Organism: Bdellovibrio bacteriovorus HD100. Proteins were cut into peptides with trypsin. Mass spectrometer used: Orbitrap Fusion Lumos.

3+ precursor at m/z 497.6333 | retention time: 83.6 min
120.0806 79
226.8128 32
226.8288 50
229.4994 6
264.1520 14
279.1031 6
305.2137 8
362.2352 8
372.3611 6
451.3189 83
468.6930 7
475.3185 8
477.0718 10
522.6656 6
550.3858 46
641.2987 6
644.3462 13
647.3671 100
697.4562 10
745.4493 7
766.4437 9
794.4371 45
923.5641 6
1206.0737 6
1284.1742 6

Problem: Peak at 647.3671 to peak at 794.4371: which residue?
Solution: Spacing 147.0700 -> phenylalanine (F), residue mass 147.0684.

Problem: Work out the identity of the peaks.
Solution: y1 +K[TMTpro] 451.3189, y2 +V 550.3858, y3 +F 697.4562, b1 +[TMTpro]-G 362.2352, b2 +L 475.3185, b4 +GD 647.3671, b5 +F 794.4371, a5 766.4437, Imm-F 120.0806, tag ion 305.2137

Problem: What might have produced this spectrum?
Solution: [TMTpro]-GLGDFFVK[TMTpro] [0.99]

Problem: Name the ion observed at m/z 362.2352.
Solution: Ion: b1. m/z: 362.2352. Corresponds to the first residue (G), charge 1+.

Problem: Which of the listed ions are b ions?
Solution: b1, b2, b4 and b5.

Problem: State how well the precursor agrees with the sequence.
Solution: Theoretical m/z = 497.6336, thus error = -0.6 ppm.